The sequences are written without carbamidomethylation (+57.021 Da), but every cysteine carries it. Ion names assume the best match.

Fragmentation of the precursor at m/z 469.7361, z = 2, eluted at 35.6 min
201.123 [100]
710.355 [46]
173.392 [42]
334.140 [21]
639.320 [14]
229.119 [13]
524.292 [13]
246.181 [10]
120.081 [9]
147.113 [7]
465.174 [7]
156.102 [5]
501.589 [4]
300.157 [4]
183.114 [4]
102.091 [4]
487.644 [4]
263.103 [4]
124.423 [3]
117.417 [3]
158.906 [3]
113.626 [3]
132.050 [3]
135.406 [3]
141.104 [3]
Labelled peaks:
147.113  y1
246.181  y2
524.292  y4
639.320  y5
710.355  y6
229.119  b2
300.157  b3
201.123  a2
263.103  int. DF
334.140  int. ADF
120.081  Imm-F
Proposed sequence: DLADFMVK 99%
PTMs: none
Calculated monoisotopic mass: 937.4579 Da
Error: -0.3 ppm
Explained intensity: 73%
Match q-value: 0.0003
Organism: Ferrimicrobium acidiphilum
Neutral mass: 937.458 Da
Stretches of unproven order: D1-L2, F5-M6

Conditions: The sample originates from Ferrimicrobium acidiphilum DSM 19497. Sample details: run type: fraction series; strain: DSM 19497; material: cells; fraction: basic reverse phase fraction 09. The proteins underwent trypsin digestion. Instrument: Orbitrap Fusion (fragmentation by HCD).